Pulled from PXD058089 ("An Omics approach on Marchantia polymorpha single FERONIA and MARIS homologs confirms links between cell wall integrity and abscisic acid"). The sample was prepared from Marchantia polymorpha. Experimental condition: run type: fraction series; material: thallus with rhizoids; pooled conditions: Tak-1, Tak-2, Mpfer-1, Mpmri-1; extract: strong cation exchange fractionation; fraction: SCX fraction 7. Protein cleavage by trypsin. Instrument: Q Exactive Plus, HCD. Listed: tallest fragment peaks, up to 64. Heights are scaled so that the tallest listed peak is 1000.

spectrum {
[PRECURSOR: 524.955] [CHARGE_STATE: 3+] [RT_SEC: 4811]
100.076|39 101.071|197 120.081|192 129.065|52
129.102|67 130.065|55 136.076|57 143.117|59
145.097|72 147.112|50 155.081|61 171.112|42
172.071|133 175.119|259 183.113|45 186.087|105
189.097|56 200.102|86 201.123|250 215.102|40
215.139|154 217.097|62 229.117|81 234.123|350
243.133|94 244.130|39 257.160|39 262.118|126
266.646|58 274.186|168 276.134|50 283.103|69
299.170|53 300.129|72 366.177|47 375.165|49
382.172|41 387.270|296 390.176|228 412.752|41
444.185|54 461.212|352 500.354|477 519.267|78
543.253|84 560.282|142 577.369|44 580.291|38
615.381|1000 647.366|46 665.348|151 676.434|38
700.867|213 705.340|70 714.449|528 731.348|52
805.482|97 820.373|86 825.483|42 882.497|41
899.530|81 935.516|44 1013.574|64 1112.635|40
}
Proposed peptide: NFQAVNGQVDLLVR, 99%
Modified residues: none; Formula: C69H113N21O21; Calculated monoisotopic mass: 1571.8420 Da; Intensity explained: 74%; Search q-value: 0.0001; Residues the ladder does not order: N1-F2
Assigned peaks: 101.071 -> immonium Q | 120.081 -> immonium F | 143.117 -> AV-CO internal | 171.112 -> AV internal | 172.071 -> NG internal | 175.119 -> y1 | 186.087 -> GQ internal | 200.102 -> QA internal | 201.123 -> DL-CO internal | 215.102 -> VD internal | 229.117 -> DL internal | 234.123 -> a2 | 257.160 -> y2-NH3 | 262.118 -> b2 | 274.186 -> y2 | 276.134 -> FQ internal | 299.170 -> QAV internal | 300.129 -> NGQ internal | 387.270 -> y3 | 390.176 -> b3 | 412.752 -> y7-H2O²⁺ | 444.185 -> b4-NH3 | 461.212 -> b4 | 500.354 -> y4 | 543.253 -> b5-NH3 | 560.282 -> b5 | 615.381 -> y5 | 647.366 -> y12-H2O²⁺ | 714.449 -> y6 | 731.348 -> b7 | 825.483 -> y7-NH3 | 882.497 -> y8-NH3 | 899.530 -> y8 | 1013.574 -> y9 | 1112.635 -> y10